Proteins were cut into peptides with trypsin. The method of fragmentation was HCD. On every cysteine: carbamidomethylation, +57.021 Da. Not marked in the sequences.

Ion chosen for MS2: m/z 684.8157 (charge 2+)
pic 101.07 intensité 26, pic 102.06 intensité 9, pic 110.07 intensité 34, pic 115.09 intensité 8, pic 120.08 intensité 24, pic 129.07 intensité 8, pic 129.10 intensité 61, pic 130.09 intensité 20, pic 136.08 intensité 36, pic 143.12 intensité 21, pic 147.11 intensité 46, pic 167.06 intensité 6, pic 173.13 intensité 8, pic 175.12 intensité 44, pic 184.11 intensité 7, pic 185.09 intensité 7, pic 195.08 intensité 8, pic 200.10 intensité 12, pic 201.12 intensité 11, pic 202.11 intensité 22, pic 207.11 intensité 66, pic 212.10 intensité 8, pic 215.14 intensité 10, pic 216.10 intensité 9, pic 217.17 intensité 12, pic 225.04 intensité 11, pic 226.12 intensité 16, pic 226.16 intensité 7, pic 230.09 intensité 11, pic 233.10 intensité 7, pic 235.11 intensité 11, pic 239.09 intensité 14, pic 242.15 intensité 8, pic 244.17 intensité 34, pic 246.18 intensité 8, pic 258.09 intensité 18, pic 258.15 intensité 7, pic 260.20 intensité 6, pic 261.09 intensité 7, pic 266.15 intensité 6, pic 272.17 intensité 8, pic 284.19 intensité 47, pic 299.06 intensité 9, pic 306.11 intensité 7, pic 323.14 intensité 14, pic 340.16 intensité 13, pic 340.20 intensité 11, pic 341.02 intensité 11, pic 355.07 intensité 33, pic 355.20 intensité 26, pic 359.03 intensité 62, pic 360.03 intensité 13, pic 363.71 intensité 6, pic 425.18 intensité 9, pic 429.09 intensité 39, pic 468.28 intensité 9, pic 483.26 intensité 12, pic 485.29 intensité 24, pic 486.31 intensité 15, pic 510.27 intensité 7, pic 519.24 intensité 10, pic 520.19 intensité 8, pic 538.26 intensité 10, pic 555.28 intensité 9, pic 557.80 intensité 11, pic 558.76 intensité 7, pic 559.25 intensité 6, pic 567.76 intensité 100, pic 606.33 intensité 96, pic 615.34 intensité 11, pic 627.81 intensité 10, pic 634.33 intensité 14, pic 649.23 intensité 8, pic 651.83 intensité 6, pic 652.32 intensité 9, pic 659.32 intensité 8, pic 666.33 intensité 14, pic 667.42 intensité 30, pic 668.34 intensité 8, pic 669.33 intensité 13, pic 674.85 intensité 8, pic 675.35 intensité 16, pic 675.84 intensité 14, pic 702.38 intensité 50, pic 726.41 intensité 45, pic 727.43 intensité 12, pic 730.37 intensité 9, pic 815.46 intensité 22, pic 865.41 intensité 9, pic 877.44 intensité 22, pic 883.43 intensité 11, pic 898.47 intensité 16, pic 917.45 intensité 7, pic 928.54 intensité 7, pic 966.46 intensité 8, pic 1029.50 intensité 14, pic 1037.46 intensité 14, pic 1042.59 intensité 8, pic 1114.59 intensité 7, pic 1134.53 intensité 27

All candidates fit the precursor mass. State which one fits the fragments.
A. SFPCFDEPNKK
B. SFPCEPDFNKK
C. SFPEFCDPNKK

A
Matched b and y fragment ions: 10 for A, 7 for B and 7 for C.

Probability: 99%
Fragment assignments: 102.06 imm(E), 120.08 imm(F), 129.10 y1-18, 130.09 y1-17, 147.11 y1, 207.11 a2, 235.11 b2, 486.31 y4, 519.24 y8^2, 520.19 internal PCFD, 558.76 y9-18^2, 559.25 y9-17^2, 567.76 y9^2, 615.34 y5, 649.23 internal PCFDE, 730.37 y6, 877.44 y7, 1037.46 y8, 1134.53 y9
Apparently also in the isolation window: GAAQNIIPASTGAAK (2+, m/z 685.38): 129.07 b2, 200.10 b3, 555.28 b6, 702.38 y8, 815.46 y9, 1042.59 y11